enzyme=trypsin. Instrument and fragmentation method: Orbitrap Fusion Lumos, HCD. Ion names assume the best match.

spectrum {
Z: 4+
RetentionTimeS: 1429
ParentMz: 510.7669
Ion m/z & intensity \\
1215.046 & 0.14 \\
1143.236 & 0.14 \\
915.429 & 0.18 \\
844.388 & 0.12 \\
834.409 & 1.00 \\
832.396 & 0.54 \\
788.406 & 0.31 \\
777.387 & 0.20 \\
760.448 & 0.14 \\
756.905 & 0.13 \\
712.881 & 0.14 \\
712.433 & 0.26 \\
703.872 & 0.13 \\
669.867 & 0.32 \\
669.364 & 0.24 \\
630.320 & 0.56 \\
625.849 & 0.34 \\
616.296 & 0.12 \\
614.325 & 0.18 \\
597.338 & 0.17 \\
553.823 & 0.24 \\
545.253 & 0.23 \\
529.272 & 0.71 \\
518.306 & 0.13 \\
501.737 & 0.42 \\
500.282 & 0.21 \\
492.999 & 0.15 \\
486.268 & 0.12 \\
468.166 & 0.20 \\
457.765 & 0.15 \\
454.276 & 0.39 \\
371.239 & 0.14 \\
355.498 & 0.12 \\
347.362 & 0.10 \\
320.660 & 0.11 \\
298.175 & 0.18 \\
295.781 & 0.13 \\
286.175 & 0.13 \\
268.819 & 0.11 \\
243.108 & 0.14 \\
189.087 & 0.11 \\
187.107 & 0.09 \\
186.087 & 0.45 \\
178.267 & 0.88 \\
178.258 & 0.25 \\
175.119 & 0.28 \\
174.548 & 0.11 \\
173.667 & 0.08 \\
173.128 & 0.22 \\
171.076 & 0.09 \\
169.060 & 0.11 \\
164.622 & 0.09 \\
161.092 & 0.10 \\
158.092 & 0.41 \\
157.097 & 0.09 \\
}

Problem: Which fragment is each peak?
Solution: 175.119 y1 | 454.276 y8(2+) | 518.306 y9(2+) | 553.823 y10(2+) | 597.338 y11(2+) | 625.849 y12(2+) | 669.364 y13(2+) | 712.881 y14(2+) | 545.253 b5 | 616.296 b6 | 834.409 b17(2+) | 158.092 y1-17 | 703.872 y14-18(2+) | 286.175 int SVV | 669.867 y13(2+) isotope

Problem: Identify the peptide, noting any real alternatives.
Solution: KASEEASSGSAQPRPPSVVR
Posterior probability: 0.99
Other candidates: none close

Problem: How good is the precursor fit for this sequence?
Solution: Theoretical m/z = 510.7672, thus error = -0.5 ppm.

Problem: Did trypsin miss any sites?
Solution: 1 in total, after K1.

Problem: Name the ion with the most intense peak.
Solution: Peak m/z 834.409 -> b17(2+): the first 17 residues (KASEEASSGSAQPRPPS), charge 2+.